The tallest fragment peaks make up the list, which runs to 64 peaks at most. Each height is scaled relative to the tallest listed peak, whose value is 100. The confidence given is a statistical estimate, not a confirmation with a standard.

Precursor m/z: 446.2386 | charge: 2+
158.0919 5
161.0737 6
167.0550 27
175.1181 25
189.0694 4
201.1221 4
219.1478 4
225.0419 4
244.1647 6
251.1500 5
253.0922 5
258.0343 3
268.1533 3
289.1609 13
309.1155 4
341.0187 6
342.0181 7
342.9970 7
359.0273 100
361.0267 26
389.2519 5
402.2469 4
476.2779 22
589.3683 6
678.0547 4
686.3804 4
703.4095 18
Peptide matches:
  GMNLSLTR (confident, 99%)
Modified residues: none
Error: -1.9 ppm
Intensity explained: 29%
Bonds covered: 5 of 7
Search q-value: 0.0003
Observed mass: 890.463 Da
Peak labels:
158.0919 y1-NH3
161.0737 a2
175.1181 y1
189.0694 b2
389.2519 y3
476.2779 y4
589.3683 y5
686.3804 y6-NH3
703.4095 y6

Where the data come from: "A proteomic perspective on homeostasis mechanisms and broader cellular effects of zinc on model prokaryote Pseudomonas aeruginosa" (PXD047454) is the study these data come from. In terms of species, the sample is from Pseudomonas aeruginosa PAO1. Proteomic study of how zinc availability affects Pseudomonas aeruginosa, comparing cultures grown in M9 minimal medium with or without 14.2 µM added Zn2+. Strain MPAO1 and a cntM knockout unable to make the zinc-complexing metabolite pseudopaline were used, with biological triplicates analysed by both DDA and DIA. Experimental condition: material: cells; medium: M9 minimal medium; time: 16 h (mid-log phase). The sample was digested using trypsin. Mass spectrometer used: Q Exactive.